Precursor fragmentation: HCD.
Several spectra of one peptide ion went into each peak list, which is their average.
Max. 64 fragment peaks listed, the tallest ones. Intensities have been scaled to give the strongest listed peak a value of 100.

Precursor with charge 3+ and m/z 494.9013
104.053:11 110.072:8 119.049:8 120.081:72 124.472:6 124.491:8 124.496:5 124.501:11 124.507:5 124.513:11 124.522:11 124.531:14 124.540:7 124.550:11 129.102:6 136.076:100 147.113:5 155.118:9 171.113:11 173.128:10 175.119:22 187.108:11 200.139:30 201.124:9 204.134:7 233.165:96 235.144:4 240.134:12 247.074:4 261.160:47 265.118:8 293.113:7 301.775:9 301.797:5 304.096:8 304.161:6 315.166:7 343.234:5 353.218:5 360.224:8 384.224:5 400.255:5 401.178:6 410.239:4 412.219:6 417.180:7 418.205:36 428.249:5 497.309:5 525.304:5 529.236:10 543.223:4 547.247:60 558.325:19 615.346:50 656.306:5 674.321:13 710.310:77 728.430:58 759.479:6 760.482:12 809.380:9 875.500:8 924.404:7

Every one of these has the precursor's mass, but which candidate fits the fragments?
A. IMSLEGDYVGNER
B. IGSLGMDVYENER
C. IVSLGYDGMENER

Answer: B

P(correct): 99%
Identified fragments:
m/z 136.076: Imm-Y
m/z 710.310: y5
m/z 547.247: y4
m/z 418.205: y3
m/z 175.119: y1
m/z 674.321: b7
m/z 240.134: b3-H2O
m/z 171.113: b2
m/z 104.053: Imm-M
m/z 529.236: y4-H2O
m/z 809.380: y6
m/z 304.096: internal GMD
m/z 417.180: internal LGMD
m/z 924.404: y7
m/z 315.166: internal GSLG
m/z 401.178: y3-NH3
m/z 304.161: y2
m/z 428.249: b5
m/z 400.255: a5
m/z 656.306: b7-H2O
m/z 353.218: b4-H2O
m/z 410.239: b5-H2O